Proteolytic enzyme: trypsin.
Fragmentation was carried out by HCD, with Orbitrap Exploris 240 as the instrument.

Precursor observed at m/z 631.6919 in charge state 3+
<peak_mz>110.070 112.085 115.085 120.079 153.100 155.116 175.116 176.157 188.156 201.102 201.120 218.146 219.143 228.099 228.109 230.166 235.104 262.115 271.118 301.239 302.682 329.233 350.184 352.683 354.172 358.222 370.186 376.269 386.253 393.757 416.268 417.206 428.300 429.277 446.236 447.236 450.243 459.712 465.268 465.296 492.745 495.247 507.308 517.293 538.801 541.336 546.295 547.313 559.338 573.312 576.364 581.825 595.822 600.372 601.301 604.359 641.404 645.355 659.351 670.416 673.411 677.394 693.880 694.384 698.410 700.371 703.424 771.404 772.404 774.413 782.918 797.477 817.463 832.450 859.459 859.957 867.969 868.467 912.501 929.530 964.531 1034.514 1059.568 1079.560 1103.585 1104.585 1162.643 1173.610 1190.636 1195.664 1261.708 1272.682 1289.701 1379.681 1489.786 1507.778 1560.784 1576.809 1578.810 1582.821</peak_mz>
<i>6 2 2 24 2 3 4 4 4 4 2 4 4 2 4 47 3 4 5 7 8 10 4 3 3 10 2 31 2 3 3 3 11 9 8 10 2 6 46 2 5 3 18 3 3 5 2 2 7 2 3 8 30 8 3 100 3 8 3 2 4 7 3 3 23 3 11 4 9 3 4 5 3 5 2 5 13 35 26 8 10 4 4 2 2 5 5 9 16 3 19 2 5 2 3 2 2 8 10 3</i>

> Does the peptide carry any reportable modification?
Yes. Reportable: a TMT 6/10/11-plex tag on the N-terminus and a TMT 6/10/11-plex tag on K12.

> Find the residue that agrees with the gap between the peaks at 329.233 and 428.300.
It works out to 99.067, which fits valine (V) (residue mass 99.068).

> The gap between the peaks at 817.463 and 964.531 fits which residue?
The residue mass of phenylalanine (F) is 147.068, which matches the gap of 147.068.

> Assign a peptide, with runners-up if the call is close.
{"[TMT6plex]-VVMRVDFNVPMK[TMT6plex]": "99%"}

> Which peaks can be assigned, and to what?
376.269 y1, 507.308 y2, 604.359 y3, 302.682 y3^2+, 703.424 y4, 817.463 y5, 964.531 y6, 1079.560 y7, 782.918 y11^2+, 329.233 b1, 428.300 b2, 559.338 b3, 358.222 b4^2+, 929.530 b6, 465.268 b6^2+, 538.801 b7^2+, 1190.636 b8, 595.822 b8^2+, 1289.701 b9, 645.355 b9^2+, 693.880 b10^2+, 659.351 y9-17^2+, 698.410 b4-17, 797.477 b5-17, 912.501 b6-17, 1059.568 b7-17, 1173.610 b8-17, 1272.682 b9-17, 301.239 a1, 1162.643 a8, 1261.708 a9, 262.115 int(FN), 112.085 Imm-R-17, 120.079 Imm-F, 230.166 cleaved tag, 694.384 b10^2+ isotope

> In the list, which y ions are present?
y1, y2, y3, y4, y5, y6, y7 and y11.

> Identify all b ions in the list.
b1, b2, b3, b4, b6, b7, b8, b9 and b10.

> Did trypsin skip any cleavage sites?
1: after R4.

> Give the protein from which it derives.
Phosphoglycerate kinase 1 (Pgk1, P09411), residues 19 to 30.